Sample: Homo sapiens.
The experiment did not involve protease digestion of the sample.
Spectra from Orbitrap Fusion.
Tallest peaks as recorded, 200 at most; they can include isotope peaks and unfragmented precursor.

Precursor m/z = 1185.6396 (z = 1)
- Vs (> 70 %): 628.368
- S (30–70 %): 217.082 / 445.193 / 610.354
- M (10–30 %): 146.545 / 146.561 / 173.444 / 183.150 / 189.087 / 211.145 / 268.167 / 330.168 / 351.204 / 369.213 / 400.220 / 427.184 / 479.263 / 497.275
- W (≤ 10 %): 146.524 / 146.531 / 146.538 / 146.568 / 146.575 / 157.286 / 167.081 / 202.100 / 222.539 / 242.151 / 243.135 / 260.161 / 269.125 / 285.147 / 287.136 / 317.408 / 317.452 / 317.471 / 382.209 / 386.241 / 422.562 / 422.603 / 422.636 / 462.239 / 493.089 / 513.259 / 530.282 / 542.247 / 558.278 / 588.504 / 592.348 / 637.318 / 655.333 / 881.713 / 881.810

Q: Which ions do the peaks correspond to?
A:
y2	260.161
y6	628.368
b2	217.082
b3	330.168
b4	445.193
b5	558.278
b6	655.333
y2-H2O	242.151
y4-H2O	400.220
y6-H2O	610.354
b6-H2O	637.318
a2	189.087
a5	530.282
LP-CO internal	183.150
LP internal	211.145
EL internal	243.135
PLG internal	268.167
GTQ-H2O internal	269.125
GTQ internal	287.136
PLGT internal	369.213
PLGTQ internal	497.275

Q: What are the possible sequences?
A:
1. SELDLPLGTQL (firm, 99%)

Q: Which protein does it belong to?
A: Cell division cycle-associated protein 3 (CDCA3, Q99618), residues 120 to 130.